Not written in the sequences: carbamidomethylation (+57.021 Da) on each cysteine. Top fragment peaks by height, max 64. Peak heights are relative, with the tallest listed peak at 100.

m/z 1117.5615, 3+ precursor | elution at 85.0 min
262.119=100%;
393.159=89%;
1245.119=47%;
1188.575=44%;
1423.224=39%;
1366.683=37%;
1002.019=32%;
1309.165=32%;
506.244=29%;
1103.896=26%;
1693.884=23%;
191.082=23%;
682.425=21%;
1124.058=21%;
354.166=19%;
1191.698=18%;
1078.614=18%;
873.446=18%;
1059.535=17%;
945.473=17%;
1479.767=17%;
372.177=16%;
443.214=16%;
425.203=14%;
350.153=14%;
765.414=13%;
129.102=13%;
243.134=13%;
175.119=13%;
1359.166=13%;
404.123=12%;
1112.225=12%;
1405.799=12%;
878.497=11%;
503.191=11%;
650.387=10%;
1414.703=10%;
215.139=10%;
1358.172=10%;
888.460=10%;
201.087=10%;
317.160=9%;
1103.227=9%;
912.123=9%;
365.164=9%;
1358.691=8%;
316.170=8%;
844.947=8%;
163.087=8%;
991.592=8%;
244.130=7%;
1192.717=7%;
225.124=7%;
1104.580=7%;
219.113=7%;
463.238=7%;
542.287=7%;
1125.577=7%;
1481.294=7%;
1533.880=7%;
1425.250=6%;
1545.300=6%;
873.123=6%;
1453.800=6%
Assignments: 163.087 a1, 175.119 y1, 191.082 b1, 215.139 int. TL, 225.124 int. LE-H2O, 243.134 int. LE, 244.130 int. DK, 262.119 b2, 316.170 int. AMI, 354.166 int. LEE-H2O, 365.164 a3, 372.177 int. LEE, 393.159 b3, 506.244 b4, 682.425 y6, 844.947 y16 2+, 888.460 y17 2+, 945.473 y18 2+, 1002.019 y19 2+, 1059.535 y20 2+, 1104.580 b9, 1124.058 y21 2+, 1188.575 y22 2+, 1245.119 y23 2+, 1309.165 y24 2+, 1358.172 y25-NH3 2+, 1366.683 y25 2+, 1414.703 y26-NH3 2+, 1423.224 y26 2+, 1479.767 y27 2+, 1545.300 y28 2+
First choice: [+43.0058]-FAMIIDKLEEDINSSMTNSTAASRPPVTLR (99%)
Modifications: carbamylation on the N-terminus
Explained intensity: 66%
Protein match: Poly(rC)-binding protein 1 (PCBP1, Q15365)
Protein positions: 72-101
Species: Homo sapiens
Observed mass: 3349.663 Da
Residues the ladder does not order: S15-R24, P25-L29

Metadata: The sample was obtained from Homo sapiens. Sample conditions: clinical group: histologically normal; time: adult; material: monocytes; extract: basic reversed-phase peptide fractionation; method: basic reversed-phase fractionation, LTQ Orbitrap Elite; fraction: 02. Fragmentation technique: HCD.